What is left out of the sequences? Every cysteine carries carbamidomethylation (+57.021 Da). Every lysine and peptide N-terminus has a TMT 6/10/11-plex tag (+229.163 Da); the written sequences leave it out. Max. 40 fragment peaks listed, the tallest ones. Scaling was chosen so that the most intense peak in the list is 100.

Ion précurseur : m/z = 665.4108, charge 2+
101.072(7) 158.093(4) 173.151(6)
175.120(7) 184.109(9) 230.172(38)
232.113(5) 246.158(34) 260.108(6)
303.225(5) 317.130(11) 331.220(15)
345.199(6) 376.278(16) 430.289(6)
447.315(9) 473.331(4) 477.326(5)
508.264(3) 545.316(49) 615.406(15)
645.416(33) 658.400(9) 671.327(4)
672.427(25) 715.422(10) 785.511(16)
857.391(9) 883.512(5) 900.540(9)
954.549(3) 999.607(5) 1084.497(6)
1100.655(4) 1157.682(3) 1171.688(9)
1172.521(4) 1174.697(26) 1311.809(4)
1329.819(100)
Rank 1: TVDIGPAAK
Probability correct: 99%
Runners-up: nothing close
Modifications: only the fixed ones; Formula: C54[13C]8H106N12[15N]2O17; Mass error: +0.1 ppm; Intensity explained: 62%; Cleavages seen: 7 of 8; Protein: ABC transporter substrate-binding protein (H16_A1399, Q0KBT6); Residues: 202-210; Precursor neutral mass: 1328.807 Da
Fragment assignments: 376.278 -> y(1)+, 447.315 -> y(2)+, 615.406 -> y(4)+, 672.427 -> y(5)+, 785.511 -> y(6)+, 900.540 -> y(7)+, 999.607 -> y(8)+, 331.220 -> b(1)+, 430.289 -> b(2)+, 545.316 -> b(3)+, 658.400 -> b(4)+, 715.422 -> b(5)+, 883.512 -> b(7)+, 954.549 -> b(8)+, 303.225 -> a(1)+, 1329.819 -> parent+, 230.172 -> tag ion

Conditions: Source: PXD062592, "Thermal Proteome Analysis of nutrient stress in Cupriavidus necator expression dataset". Sample organism: Cupriavidus necator H16. The sample: strain: H16; material: cells. The peptides come from proteins digested with trypsin. MS instrument: Q Exactive. Fragment m/z values are singly charged equivalents where a charge could be assigned, and as recorded otherwise.